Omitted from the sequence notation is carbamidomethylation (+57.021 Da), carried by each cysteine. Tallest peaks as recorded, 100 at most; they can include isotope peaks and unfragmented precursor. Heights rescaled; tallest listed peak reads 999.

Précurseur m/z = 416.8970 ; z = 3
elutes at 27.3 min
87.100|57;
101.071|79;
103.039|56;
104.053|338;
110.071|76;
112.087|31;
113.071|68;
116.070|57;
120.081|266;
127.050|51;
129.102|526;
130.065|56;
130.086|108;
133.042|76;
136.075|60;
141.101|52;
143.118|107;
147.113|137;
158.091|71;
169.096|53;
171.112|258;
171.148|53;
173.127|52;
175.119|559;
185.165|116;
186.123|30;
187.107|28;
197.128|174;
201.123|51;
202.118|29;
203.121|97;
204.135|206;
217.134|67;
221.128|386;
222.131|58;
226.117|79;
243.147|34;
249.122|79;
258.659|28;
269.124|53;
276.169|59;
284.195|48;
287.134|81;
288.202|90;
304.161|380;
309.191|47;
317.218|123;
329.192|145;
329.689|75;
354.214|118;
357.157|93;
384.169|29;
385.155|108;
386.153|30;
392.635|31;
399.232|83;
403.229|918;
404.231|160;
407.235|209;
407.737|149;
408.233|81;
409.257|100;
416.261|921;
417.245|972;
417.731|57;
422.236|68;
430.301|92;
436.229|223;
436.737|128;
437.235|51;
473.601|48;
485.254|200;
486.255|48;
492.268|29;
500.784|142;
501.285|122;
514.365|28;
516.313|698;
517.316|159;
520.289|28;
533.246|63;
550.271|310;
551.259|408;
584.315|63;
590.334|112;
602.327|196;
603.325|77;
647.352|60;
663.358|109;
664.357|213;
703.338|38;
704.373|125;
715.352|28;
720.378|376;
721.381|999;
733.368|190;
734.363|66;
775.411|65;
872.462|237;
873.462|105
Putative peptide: TFKPAGMLVER
How sure: 99%
Formula: C56H93N15O15S
Theoretical neutral mass: 1247.6696 Da
Error: -0.4 ppm
Matched intensity: 39%
Annotated peaks:
- y3, 403.229
- y4, 516.313
- y1, 175.119
- a2, 221.128
- y2, 304.161
- immonium M, 104.053
- immonium F, 120.081
- y8, 872.462
- b6, 602.327
- b7, 733.368
- y3 M+1, 404.231
- y4 M+1, 517.316
- y9^2, 500.784
- y8^2, 436.737
- y6, 704.373
- y9^2 M+1, 501.285
- internal KPAG, 354.214
- y8 M+1, 873.462
- internal PAGM, 357.157
- y2-NH3, 287.134
- b2, 249.122
- internal PAG, 226.117
- b6 M+1, 603.325
- y1-NH3, 158.091
- y7, 775.411
- b6-H2O, 584.315
- y5, 647.352
- a2 M+1, 222.131
- y8^2 M+1, 437.235
- immonium R-NH3, 112.087
- y3^2, 202.118
- y9-NH3^2, 492.268
- b7-H2O, 715.352
- y4^2, 258.659
Probable second peptide in the scan: IGINGFGR [z=2] - b2 171.112, b3 284.195, y4 436.229, y5 550.271, y6 663.358, y7 720.378

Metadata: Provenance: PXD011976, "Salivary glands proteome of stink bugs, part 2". Material from Nezara viridula was analysed. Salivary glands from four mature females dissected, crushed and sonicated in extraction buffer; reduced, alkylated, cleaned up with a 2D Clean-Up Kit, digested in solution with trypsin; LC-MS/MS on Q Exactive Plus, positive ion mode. Sample conditions: material: salivary glands; sex and stage: mature female; extract: soluble protein extract, trypsin digest. The digesting enzyme was trypsin. Note that the instrument was Q Exactive Plus.